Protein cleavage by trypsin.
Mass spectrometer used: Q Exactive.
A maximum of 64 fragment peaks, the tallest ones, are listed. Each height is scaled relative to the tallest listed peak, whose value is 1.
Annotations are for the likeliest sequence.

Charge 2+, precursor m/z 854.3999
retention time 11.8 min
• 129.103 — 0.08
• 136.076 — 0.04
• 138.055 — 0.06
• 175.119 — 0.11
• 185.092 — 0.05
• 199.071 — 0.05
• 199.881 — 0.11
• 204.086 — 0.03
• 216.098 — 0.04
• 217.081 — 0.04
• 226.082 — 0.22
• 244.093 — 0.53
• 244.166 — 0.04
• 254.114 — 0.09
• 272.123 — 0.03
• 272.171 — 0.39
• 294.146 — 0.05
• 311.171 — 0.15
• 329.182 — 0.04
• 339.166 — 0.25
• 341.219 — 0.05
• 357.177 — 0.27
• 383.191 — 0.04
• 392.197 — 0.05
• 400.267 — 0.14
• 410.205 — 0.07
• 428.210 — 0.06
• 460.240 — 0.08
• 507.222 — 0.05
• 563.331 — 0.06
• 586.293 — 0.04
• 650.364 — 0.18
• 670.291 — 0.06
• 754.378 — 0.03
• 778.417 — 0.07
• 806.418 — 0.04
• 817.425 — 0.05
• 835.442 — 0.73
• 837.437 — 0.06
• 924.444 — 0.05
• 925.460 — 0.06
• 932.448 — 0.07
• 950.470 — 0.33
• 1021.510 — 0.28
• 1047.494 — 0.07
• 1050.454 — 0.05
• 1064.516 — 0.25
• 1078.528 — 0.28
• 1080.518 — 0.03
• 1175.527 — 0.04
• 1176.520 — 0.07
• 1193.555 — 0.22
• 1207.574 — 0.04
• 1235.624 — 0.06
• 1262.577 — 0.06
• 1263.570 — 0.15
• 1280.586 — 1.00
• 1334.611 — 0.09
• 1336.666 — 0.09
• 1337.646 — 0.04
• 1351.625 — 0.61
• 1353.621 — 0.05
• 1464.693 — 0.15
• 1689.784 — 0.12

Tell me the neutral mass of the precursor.
It comes to 1706.785 Da, via (m/z − 1.00728) × 2.

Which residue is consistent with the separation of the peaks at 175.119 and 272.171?
The two peaks differ by 97.052; this matches proline (P), residue mass 97.053.

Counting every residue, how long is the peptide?
Residues: 15.

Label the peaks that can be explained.
175.12: y1 +R, 272.17: y2 +P, 400.27: y3 +K, 563.33: y4 +Y, 650.36: y5 +S, 778.42: y6 +Q, 835.44: y7 +G, 950.47: y8 +N[Deamidated], 1064.52: y9 +N, 1193.56: y10 +E, 1280.59: y11 +S, 1351.63: y12 +A, 244.09: b2 +EN, 357.18: b3 +L, 428.21: b4 +A, 817.43: y7-H2O, 1047.49: y9-NH3, 1176.52: y10-NH3, 1262.58: y11-H2O, 1263.57: y11-NH3, 226.08: b2-H2O, 339.17: b3-H2O, 410.21: b4-H2O, 216.10: a2, 329.18: a3, 199.07: int. SE-H2O, 217.08: int. SE, 136.08: Y immonium

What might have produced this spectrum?
ENLASENN[Deamidated]GQSYKPR (very strong, 99%)

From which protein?
Ubiquitin carboxyl-terminal hydrolase (411572, A0A7M7R5K6), residues 221 to 235.

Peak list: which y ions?
y1, y2, y3, y4, y5, y6, y7, y8, y9, y10, y11 and y12.